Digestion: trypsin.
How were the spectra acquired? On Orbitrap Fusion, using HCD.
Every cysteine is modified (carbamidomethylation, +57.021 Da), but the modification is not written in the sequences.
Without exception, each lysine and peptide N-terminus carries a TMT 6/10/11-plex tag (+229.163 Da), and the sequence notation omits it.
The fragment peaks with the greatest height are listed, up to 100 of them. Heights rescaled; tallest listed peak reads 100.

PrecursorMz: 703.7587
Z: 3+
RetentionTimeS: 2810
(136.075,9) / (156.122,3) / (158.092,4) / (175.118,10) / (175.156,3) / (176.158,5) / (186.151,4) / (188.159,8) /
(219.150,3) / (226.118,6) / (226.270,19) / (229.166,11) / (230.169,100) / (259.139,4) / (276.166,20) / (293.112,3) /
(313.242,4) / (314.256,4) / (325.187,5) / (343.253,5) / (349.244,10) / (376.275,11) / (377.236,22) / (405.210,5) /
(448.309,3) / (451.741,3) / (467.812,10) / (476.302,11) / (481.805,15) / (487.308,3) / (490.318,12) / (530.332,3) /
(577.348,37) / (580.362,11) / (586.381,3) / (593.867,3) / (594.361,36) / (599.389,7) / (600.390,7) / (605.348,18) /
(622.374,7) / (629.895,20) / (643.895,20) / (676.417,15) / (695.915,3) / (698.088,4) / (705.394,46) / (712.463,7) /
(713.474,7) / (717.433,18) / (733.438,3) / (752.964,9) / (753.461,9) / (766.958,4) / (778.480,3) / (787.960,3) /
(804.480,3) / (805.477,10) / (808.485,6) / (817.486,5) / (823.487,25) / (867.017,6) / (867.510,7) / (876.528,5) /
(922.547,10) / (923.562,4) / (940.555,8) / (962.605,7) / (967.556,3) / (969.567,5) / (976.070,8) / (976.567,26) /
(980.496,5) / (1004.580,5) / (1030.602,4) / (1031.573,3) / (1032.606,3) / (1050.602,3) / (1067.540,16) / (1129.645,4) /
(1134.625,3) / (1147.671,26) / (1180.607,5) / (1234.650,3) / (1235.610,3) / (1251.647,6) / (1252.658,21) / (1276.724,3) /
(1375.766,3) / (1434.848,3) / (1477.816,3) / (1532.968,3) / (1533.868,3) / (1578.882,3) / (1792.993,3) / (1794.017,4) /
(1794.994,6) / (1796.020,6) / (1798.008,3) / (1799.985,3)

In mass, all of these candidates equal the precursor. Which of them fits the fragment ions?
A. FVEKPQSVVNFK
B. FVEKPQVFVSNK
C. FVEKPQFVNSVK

The answer is B.

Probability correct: 99%
Fragment annotation: y1 (376.275) | y2 (490.318) | y3 (577.348) | y4 (676.417) | y5 (823.487) | y6 (922.547) | y7 (1050.602) | y8 (1147.671) | y9^2+ (752.964) | y10^2+ (817.486) | y11^2+ (867.017) | b1 (377.236) | b2 (476.302) | b3 (605.348) | b4 (962.605) | b4^2+ (481.805) | b5^2+ (530.332) | b6^2+ (594.361) | b7^2+ (643.895) | b8^2+ (717.433) | b9^2+ (766.958) | b11^2+ (867.510) | y5-H2O (805.477) | y7-H2O (1032.606) | y8-H2O (1129.645) | y10-H2O^2+ (808.485) | a1 (349.244) | a2 (448.309) | p-NH3^3+ (698.088) | internal-PQV (325.187) | whole tag (230.169) | y9^2+ 13C (753.461)